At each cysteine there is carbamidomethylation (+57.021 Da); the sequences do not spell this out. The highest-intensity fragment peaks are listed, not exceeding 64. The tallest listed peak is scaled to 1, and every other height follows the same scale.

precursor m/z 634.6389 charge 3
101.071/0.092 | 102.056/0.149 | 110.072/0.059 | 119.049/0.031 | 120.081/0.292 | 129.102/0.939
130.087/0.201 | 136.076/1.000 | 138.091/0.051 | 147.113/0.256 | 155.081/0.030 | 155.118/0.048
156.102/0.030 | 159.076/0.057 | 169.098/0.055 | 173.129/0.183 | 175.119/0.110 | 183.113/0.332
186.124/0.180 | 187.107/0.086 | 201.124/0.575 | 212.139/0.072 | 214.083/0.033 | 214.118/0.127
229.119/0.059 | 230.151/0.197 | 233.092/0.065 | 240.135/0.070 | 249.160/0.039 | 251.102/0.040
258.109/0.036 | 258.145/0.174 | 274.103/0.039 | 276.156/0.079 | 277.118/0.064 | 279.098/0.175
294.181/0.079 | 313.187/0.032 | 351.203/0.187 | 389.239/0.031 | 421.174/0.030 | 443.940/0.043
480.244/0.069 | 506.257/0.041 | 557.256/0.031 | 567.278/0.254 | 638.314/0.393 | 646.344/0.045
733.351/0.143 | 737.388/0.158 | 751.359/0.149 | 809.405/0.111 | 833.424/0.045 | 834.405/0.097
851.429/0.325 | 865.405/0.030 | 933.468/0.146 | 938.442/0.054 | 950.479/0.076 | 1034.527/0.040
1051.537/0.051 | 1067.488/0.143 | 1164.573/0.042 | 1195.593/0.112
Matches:
1) EVYDVTKEEYEQIEK: 99%
Mass error: +0.4 ppm
Backbone bonds with an ion: 9 of 14
Stretches of unproven order: E1-V2, Y3-T6, E11-Q12
Explained peaks:
101.07  immonium Q
102.06  a1
129.10  y1-H2O
130.09  y1-NH3
136.08  immonium Y
147.11  y1
201.12  a2
229.12  b2
258.15  y2-H2O
276.16  y2
389.24  y3
421.17  int(YEQ)
646.34  y5
809.41  y6
938.44  y7
1067.49  y8
1195.59  y9
Likely interfering peptide: TKFESGTVTVNVASEGFK, 3+, precursor 634.33. Ions: b2 230.15, y2 294.18, y3 351.20, y4 480.24, y5 567.28, y6 638.31, y7 737.39, b7 751.36, y8 851.43, y10 1051.54

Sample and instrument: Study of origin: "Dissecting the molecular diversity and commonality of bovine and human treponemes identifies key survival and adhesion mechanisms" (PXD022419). Conditions of this sample: material: cell pellet. Proteins were cut into peptides with trypsin. Instrument for these spectra: Q Exactive.